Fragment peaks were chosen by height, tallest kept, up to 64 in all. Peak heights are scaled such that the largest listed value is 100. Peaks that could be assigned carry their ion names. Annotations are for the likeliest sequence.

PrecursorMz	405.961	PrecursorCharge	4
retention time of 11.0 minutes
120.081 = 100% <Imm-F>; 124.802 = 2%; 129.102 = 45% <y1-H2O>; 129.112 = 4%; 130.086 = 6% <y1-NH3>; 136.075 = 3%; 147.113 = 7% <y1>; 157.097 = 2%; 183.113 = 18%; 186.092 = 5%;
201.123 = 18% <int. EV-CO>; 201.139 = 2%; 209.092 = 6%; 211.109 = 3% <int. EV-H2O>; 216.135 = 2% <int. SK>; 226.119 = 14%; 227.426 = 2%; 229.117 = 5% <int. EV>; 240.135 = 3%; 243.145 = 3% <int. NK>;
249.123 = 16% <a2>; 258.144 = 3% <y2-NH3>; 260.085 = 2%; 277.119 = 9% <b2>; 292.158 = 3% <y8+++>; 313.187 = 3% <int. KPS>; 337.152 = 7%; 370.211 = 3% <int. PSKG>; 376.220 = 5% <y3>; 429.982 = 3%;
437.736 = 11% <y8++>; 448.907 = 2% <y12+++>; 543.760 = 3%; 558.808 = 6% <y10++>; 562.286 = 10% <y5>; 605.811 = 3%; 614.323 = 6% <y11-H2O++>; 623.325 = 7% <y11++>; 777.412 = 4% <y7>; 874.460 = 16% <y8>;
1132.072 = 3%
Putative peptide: FEVENKPSKGETQK, 0.99
PTMs: none; Theoretical neutral mass: 1619.8155 Da; Share of listed intensity explained: 78%; Bond coverage: 8 of 13; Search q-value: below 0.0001; Protein match: LOW QUALITY PROTEIN: apolipophorins-like (LOC103505251, A0A3Q0IJI9); Residues: 1688-1701; Taxon: Diaphorina citri; Measured neutral mass: 1619.815 Da; Order not fixed by the main ion series: F1-E2, N5-K6, S8-K9, G10-E11, T12-Q13

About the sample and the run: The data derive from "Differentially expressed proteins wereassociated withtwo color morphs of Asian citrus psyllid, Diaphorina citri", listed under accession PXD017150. The sample material stems from Diaphorina citri. The proteins had been digested by trypsin. The peptides were measured on Q Exactive.